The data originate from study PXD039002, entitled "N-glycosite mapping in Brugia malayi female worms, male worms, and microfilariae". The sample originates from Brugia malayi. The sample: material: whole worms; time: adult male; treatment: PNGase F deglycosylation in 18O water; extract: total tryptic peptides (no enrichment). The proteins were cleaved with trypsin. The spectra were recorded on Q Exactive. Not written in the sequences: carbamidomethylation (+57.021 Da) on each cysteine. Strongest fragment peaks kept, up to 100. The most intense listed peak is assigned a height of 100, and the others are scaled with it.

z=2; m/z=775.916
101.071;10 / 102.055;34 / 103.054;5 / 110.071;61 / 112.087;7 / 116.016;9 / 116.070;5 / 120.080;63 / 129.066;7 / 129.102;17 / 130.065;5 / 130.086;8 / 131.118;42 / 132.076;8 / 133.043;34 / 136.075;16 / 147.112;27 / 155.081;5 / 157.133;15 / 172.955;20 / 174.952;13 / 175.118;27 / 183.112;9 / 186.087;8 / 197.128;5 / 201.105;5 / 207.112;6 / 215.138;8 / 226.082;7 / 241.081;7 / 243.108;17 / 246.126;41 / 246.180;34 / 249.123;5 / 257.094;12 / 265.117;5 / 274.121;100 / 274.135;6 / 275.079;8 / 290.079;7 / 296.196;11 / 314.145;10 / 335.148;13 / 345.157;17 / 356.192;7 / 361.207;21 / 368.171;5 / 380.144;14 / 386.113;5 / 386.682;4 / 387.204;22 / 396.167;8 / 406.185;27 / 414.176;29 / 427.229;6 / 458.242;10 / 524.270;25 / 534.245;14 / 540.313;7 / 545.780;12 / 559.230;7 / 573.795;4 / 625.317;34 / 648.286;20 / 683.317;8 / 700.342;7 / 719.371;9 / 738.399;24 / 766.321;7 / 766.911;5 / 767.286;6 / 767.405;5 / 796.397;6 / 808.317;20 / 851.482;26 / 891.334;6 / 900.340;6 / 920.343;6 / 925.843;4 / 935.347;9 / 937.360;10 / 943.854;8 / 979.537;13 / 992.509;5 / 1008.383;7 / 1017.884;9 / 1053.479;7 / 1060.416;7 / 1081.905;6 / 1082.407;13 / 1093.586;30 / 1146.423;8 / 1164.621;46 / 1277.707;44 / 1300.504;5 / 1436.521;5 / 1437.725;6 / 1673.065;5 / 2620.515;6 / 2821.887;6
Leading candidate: ICLANQLLTYDVK [near certain]
PTMs: only the fixed ones
Monoisotopic mass: 1549.8174 Da
Bond coverage: 12 of 12
Measured neutral mass: 1549.817 Da
Stretches of unproven order: none
Peak assignments:
Imm-Q: 101.071
y1-18: 129.102
y1-17: 130.086
Imm-C(cam): 133.043
Imm-Y: 136.075
y1: 147.112
a2: 246.126
y2: 246.180
b2: 274.121
int(ANQ): 314.145
int(CLA): 345.157
int(NQL): 356.192
y3: 361.207
int(TYD): 380.144
b3: 387.204
int(LANQ): 427.229
b4: 458.242
y4: 524.270
y5: 625.317
b6-17: 683.317
b6: 700.342
y12^2: 719.371
y6: 738.399
precursor-18^2: 766.911
precursor-17^2: 767.405
b7-17: 796.397
y7: 851.482
y8: 979.537
y9: 1093.586
y10: 1164.621
y11: 1277.707
y12: 1437.725